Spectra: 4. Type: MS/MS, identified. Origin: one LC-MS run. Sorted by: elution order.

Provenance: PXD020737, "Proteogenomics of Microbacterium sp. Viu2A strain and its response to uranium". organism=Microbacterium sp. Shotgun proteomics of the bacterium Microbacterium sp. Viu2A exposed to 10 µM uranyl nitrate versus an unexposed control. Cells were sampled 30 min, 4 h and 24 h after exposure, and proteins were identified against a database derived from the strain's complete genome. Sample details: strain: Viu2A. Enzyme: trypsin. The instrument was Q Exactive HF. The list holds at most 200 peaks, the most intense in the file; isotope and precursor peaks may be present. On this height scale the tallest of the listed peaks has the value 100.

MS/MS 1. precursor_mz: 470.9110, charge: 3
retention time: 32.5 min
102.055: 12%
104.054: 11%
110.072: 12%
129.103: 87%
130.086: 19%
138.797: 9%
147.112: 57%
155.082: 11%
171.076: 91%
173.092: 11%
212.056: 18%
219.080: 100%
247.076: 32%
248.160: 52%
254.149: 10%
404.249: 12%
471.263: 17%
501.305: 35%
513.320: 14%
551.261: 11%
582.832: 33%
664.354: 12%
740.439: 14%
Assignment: DMAHRGELPGVTK
Reliability: 0.90
Could also be: n/a
Theoretical neutral mass: 1409.7085 Da
Peak labels: imm E at 102.055, imm M at 104.054, imm H at 110.072, y(1)-18 at 129.103, y(1)-17 at 130.086, y(1) at 147.112, int(PG) at 155.082, a(2) at 219.080, b(2) at 247.076, y(2) at 248.160, int(PGV) at 254.149, y(4) at 404.249, y(5) at 501.305, y(11)^2+ at 582.832

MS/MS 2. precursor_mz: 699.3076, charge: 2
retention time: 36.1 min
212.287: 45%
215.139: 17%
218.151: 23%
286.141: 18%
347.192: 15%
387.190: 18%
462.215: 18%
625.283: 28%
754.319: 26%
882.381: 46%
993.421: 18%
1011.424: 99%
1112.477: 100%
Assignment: GDITEQEYDEAK
Reliability: 0.99
Could also be: n/a
Theoretical neutral mass: 1396.5994 Da
Peak labels: int(IT) at 215.139, y(2) at 218.151, b(3) at 286.141, y(3) at 347.192, b(4) at 387.190, y(4) at 462.215, y(5) at 625.283, y(6) at 754.319, y(7) at 882.381, y(8)-18 at 993.421, y(8) at 1011.424, y(9) at 1112.477

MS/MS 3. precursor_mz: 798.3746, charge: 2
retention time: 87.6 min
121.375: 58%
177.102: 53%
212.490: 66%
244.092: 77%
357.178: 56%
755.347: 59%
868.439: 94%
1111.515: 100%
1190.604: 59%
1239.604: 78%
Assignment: NELQDQLTYAMGGR
Reliability: 0.90
Could also be: n/a
Theoretical neutral mass: 1594.7410 Da
Peak labels: b(2) at 244.092, b(3) at 357.178, y(7) at 755.347, y(8) at 868.439, y(10) at 1111.515

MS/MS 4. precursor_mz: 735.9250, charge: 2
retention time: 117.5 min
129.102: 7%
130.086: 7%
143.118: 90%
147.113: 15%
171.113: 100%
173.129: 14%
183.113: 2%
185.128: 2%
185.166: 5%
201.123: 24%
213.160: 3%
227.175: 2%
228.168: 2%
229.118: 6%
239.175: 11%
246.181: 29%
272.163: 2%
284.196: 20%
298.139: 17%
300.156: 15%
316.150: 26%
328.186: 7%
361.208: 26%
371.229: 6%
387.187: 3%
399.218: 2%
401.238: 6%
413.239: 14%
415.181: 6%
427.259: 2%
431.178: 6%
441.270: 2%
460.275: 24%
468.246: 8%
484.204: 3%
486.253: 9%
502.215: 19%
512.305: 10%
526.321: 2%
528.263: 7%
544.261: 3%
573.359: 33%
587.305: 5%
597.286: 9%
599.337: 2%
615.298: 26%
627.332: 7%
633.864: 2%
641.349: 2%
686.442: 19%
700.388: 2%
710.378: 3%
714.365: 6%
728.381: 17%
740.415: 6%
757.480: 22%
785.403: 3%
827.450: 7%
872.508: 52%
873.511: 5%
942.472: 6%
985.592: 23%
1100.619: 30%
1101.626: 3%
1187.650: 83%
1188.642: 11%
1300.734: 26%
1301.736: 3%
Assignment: AVISDIDAILVDVK
Reliability: 0.99
Could also be: n/a
Theoretical neutral mass: 1469.8341 Da
Peak labels: y(1)-18 at 129.102, y(1)-17 at 130.086, a(2) at 143.118, y(1) at 147.113, b(2) at 171.113, int(IS-28) at 173.129, int(IS-18) at 183.113, int(AI) at 185.128, int(VI-28) at 185.166, int(IS) at 201.123, int(VI) at 213.160, int(IL) at 227.175, y(2)-18 at 228.168, int(DI) at 229.118, y(2) at 246.181, b(3) at 284.196, int(ISD-18) at 298.139, int(IDA) at 300.156, int(ISD) at 316.150, int(LVD) at 328.186, y(3) at 361.208, b(4) at 371.229, int(IDAI) at 413.239, int(DIDA) at 415.181, int(SDID) at 431.178, int(ILVD) at 441.270, y(4) at 460.275, b(5)-18 at 468.246, b(5) at 486.253, y(5) at 573.359, b(6) at 599.337, y(6) at 686.442, b(7) at 714.365, y(7) at 757.480, b(8) at 785.403, y(8) at 872.508, y(8) isotope at 873.511, y(9) at 985.592, y(10) at 1100.619, y(10) isotope at 1101.626, y(11) at 1187.650, y(12) at 1300.734, y(12) isotope at 1301.736